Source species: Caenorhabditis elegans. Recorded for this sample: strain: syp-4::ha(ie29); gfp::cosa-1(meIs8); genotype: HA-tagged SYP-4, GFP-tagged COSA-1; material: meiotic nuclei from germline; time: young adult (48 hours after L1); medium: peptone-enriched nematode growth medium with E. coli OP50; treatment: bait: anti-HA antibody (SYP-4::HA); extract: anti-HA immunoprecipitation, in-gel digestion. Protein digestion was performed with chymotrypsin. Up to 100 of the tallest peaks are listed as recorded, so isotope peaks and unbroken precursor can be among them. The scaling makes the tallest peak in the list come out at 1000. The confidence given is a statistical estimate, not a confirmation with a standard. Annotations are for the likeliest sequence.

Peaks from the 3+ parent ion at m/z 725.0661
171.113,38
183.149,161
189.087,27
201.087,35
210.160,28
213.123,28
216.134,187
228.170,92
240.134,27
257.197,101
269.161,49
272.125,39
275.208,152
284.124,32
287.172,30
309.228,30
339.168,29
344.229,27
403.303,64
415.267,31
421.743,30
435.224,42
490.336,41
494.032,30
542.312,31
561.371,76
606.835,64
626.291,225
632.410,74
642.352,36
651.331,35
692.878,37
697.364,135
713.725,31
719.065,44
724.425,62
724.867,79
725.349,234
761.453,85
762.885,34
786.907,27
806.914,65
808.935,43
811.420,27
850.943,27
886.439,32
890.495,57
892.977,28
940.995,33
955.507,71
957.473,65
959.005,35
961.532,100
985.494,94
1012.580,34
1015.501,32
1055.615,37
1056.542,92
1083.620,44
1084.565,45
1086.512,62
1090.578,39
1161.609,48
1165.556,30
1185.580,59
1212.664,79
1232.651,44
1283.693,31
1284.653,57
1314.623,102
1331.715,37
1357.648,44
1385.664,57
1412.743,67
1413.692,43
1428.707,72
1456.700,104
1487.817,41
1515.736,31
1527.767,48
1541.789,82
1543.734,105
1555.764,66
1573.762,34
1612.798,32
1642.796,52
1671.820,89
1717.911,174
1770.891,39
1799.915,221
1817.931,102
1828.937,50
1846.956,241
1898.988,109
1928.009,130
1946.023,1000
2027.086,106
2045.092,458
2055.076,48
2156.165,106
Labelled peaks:
275.208 y2 +KK
403.303 y3 +K
490.336 y4 +S
561.371 y5 +A
632.410 y6 +A
761.453 y7 +E
890.495 y8 +E
961.532 y9 +A
1090.578 y10 +E
1161.609 y11 +A
1232.651 y12 +A
1331.715 y13 +V
1487.817 y14 +R
808.935 y15 2+ +E
1717.911 y16 +T
1846.956 y17 +E
1946.023 y18 +V
2045.092 y19 +V
228.170 b2 +KV
421.743 b7 2+
1012.580 b9 +VA
1083.620 b10 +A
542.312 b10 2+
1212.664 b11 +E
606.835 b11 2+
1283.693 b12 +A
642.352 b12 2+
1412.743 b13 +E
1541.789 b14 +E
806.914 b15 2+ +A
1770.891 b17 +AS
1898.988 b18 +K
2027.086 b19 +K
257.197 y2-H2O
850.943 y16-NH3 2+
1828.937 y17-H2O
1928.009 y18-H2O
210.160 b2-H2O
309.228 b3-H2O
762.885 b14-NH3 2+
940.995 b18-H2O 2+
719.065 precursor-H2O 3+
171.113 int. VA
201.087 int. AE
216.134 int. SK
269.161 int. ASK-H2O
272.125 int. AAE
287.172 int. ASK
344.229 int. SKK
415.267 int. ASKK
Peptide matches:
1. KVVETERVAAEAEEAASKKK, 99%
Theoretical neutral mass: 2172.1750 Da | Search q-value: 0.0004 | Species: Caenorhabditis elegans